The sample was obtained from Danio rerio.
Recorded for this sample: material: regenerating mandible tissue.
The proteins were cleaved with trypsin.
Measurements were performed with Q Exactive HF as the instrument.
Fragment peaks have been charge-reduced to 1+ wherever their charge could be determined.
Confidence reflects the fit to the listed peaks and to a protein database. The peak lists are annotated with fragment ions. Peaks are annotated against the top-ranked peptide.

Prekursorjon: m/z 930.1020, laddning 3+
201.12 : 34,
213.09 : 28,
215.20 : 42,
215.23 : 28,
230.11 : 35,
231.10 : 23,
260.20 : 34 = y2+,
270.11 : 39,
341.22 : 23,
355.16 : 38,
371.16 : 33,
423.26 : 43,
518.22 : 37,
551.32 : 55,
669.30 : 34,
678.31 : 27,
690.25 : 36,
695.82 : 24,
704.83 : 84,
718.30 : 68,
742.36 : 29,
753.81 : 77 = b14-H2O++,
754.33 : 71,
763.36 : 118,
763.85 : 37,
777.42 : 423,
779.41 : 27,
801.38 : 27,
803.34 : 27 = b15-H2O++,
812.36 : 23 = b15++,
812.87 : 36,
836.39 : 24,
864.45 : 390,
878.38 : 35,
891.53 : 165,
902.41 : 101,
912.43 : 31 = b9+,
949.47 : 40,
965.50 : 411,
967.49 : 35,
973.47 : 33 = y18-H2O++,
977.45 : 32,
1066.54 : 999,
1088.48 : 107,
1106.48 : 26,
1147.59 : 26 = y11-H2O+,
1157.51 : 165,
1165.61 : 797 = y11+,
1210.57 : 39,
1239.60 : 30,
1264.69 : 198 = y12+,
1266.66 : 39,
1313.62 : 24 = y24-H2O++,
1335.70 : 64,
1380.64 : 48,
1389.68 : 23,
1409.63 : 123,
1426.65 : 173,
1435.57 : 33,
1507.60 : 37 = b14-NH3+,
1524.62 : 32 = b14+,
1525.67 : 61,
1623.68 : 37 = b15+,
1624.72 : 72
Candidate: SGPNPERSSFC(+57.02)MSSVKGAC(+57.02)GFTPSLK - 60%